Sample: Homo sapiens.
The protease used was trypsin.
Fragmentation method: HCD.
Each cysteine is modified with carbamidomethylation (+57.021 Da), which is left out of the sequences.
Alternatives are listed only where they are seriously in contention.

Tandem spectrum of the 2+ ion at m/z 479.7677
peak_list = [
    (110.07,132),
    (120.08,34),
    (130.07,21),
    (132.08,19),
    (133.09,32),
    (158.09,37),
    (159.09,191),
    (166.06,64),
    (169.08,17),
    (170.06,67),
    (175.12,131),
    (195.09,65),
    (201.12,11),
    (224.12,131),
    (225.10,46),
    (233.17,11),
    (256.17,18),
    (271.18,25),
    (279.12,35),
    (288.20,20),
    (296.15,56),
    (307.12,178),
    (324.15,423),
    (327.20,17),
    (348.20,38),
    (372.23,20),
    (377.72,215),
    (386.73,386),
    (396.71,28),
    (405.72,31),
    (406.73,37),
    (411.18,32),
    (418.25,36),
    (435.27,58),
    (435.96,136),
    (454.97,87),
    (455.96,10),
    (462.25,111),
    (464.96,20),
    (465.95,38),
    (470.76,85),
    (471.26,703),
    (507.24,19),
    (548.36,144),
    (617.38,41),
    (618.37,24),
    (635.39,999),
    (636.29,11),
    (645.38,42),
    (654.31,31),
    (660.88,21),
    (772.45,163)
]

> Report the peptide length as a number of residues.
Length: 7 residues.

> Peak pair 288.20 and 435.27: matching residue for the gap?
The match is phenylalanine (F): gap 147.07, residue mass 147.07.

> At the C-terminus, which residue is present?
Arginine (R).

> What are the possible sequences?
WHSLFLR
Assignment confidence: 0.99

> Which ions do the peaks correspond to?
* 110.07 = imm. H
* 120.08 = imm. F
* 158.09 = y(1)-NH3
* 159.09 = imm. W
* 175.12 = y(1)
* 201.12 = int. SL
* 225.10 = int. HS
* 271.18 = y(2)-NH3
* 288.20 = y(2)
* 296.15 = a(2)
* 324.15 = b(2)
* 348.20 = int. SLF
* 377.72 = y(6)-H2O(2+)
* 386.73 = y(6)(2+)
* 411.18 = b(3)
* 418.25 = y(3)-NH3
* 435.27 = y(3)
* 470.76 = p-H2O(2+)
* 471.26 = p-NH3(2+)
* 548.36 = y(4)
* 617.38 = y(5)-H2O
* 635.39 = y(5)
* 772.45 = y(6)

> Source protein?
3'-5' RNA helicase YTHDC2 (YTHDC2, Q9H6S0), residues 1130 to 1136.